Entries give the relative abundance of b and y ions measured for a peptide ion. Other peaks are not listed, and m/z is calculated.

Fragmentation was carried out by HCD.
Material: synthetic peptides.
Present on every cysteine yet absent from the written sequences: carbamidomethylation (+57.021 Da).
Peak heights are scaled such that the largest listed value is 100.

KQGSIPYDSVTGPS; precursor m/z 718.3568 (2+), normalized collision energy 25
203.103(100) (y2)
257.161(3) (b2)
260.124(57) (y3)
361.172(47) (y4)
401.214(3) (b4)
460.240(2) (y5)
488.740(2) (b9 2+)
514.298(70) (b5)
547.272(2) (y6)
588.798(5) (b11 2+)
617.309(5) (b12 2+)
662.299(2) (y7)
665.836(4) (b13 2+)
774.414(6) (b7)
825.362(2) (y8)
889.441(8) (b8)
922.415(68) (y9)
976.473(11) (b9)
1035.499(3) (y10)
1075.542(44) (b10)
1176.589(38) (b11)
1233.611(34) (b12)

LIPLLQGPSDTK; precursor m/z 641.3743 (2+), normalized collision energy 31
147.113(3) (y1)
227.175(7) (b2)
248.160(16) (y2)
324.228(8) (b3)
437.312(1) (b4)
528.290(100) (y10 2+)
547.272(5) (y5)
584.832(2) (y11 2+)
604.294(22) (y6)
732.352(13) (y7)
845.436(30) (y8)
958.520(10) (y9)
1055.573(41) (y10)

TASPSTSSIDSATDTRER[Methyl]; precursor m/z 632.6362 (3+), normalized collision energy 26
173.092(24) (b2)
260.124(12) (b3)
288.167(3) (y4 2+)
475.239(4) (y8 2+)
532.752(2) (y9 2+)
589.294(3) (y10 2+)
632.810(14) (y11 2+)
676.326(14) (y12 2+)
726.850(16) (y13 2+)
770.366(27) (y14 2+)
818.892(100) (y15 2+)
862.408(71) (y16 2+)
897.927(4) (y17 2+)
949.470(1) (y8)

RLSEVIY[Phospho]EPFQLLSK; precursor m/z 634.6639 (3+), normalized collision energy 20
147.113(6) (y1)
234.145(18) (y2)
347.229(7) (y3)
416.750(95) (y7 2+)
471.228(55) (b7 2+)
535.750(30) (b8 2+)
585.336(73) (b5)
588.372(10) (y5)
602.786(8) (y9 2+)
659.328(26) (y10 2+)
698.420(56) (b6)
721.839(10) (b11 2+)
778.381(7) (b12 2+)
832.493(100) (y7)
941.449(22) (b7)
961.535(24) (y8)
1070.492(55) (b8)
1204.565(30) (y9)

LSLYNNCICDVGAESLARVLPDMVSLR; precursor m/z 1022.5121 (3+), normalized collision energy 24
201.123(7) (b2)
314.207(10) (b3)
477.271(10) (b4)
591.314(10) (b5)
605.344(10) (y5)
628.861(7) (y11 2+)
705.357(10) (b6)
728.919(13) (y13 2+)
793.440(10) (y14 2+)
817.424(20) (y7)
828.959(7) (y15 2+)
857.469(67) (y16 2+)
865.387(7) (b7)
907.004(23) (y17 2+)
930.508(7) (y8)
964.517(27) (y18 2+)
978.471(7) (b8)
1044.532(100) (y19 2+)
1101.074(57) (y20 2+)
1125.056(3) (b20 2+)
1181.090(47) (y21 2+)
1238.111(43) (y22 2+)
1295.133(63) (y23 2+)
1296.616(20) (b23 2+)
1376.664(20) (y24 2+)